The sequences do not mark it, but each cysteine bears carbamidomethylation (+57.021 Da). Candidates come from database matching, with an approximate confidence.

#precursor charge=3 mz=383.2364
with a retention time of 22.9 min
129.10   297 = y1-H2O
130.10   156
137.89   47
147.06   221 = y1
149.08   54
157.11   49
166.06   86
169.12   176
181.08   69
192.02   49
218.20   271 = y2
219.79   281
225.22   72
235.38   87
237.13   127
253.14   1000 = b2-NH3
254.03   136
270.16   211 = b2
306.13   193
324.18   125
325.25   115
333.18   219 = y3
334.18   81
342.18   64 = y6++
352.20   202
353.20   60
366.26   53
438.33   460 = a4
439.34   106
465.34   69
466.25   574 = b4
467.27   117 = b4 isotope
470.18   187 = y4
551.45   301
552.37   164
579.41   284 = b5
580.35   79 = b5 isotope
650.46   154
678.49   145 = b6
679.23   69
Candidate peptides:
#1 LRPVIVHDAK, probability 0.99
Mods: none; Calculated mass: 1146.6873 Da; Matched intensity: 57%; Bonds covered: 7 of 9; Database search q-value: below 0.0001; Organism: Mycolicibacterium smegmatis; Neutral mass: 1146.687 Da

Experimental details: Biological source: Mycolicibacterium smegmatis. Sample conditions: material: whole cells; medium: Middlebrook 7H9; time: mid-exponential phase (OD600 0.8); genotype: wild type. The digestion used trypsin. Acquisition was done on Orbitrap Fusion. MS2 resolution: low (0.5 m/z tolerance).